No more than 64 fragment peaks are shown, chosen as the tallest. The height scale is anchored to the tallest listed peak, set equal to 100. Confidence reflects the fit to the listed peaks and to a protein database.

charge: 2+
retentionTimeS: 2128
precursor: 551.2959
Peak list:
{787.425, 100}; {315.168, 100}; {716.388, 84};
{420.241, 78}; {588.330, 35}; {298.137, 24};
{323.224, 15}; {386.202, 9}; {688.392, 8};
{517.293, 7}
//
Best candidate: [+304.2071]-DPAQAPQA
Certainty: 0.99
PTMs: a TMTpro tag on the N-terminus; Calculated monoisotopic mass: 1100.5787 Da; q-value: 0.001; Protein match: Copine-1 (CPNE1, Q99829); Protein positions: 530-537; Measured neutral mass: 1100.577 Da; Residues the ladder does not order: P6-A8
Fragment assignments:
  298.14 y3-NH3
  315.17 y3
  386.20 y4
  420.24 b1
  517.29 b2
  588.33 b3
  688.39 a4
  716.39 b4
  787.43 b5

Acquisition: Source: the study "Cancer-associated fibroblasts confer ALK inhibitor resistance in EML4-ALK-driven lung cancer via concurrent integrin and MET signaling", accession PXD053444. The sample material stems from Homo sapiens. Sample conditions: run type: fraction series; extract: whole proteome (no phospho-enrichment); tmt channels: vehicle (DMSO) or ALK inhibitor (AL1), monoculture or coculture with fibroblasts, 4 replicates each; fraction: 23. Protease: trypsin. The instrument used was Q Exactive.